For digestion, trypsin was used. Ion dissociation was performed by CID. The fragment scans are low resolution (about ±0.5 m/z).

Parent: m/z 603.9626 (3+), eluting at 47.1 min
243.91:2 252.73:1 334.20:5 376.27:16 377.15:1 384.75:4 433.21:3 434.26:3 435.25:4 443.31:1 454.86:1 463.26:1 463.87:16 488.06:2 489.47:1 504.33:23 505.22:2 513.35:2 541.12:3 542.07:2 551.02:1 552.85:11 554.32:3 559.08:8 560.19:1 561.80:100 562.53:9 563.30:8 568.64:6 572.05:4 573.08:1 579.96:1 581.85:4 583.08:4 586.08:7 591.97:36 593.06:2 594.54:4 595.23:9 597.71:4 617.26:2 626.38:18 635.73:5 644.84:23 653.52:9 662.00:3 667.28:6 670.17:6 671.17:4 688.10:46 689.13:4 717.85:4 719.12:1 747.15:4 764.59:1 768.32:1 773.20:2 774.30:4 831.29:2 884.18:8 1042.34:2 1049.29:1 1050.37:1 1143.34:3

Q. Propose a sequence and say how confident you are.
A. EDENAEPVGTTYQK[TMT6plex] 99%

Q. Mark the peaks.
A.
- y1+, 376.27
- y2+, 504.33
- y3+, 667.28
- y3++, 334.20
- y5++, 435.25
- y6++, 463.87
- y8++, 561.80
- y9++, 626.38
- y10++, 662.00
- b5+, 559.08
- b6+, 688.10
- b8+, 884.18
- b10+, 1042.34
- b11+, 1143.34
- b11++, 572.05
- b13++, 717.85
- y8-H2O++, 552.85
- b5-H2O+, 541.12
- b6-H2O+, 670.17
- b12-H2O++, 644.84
- b12++ or y10-NH3++, 653.52
- y1+ iso1, 377.15
- y2+ iso1, 505.22
- b5-H2O+ iso1, 542.07
- b5+ iso1, 560.19
- b6+ iso1, 689.13

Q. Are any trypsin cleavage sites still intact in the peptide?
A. Missed sites: 0.

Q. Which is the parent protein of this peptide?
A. Drebrin (Dbn1, Q9QXS6), residues 152 to 165.

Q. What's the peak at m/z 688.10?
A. The peak at m/z 688.10 is the ion b6+, which here means the first 6 residues (EDENAE), charge 1+.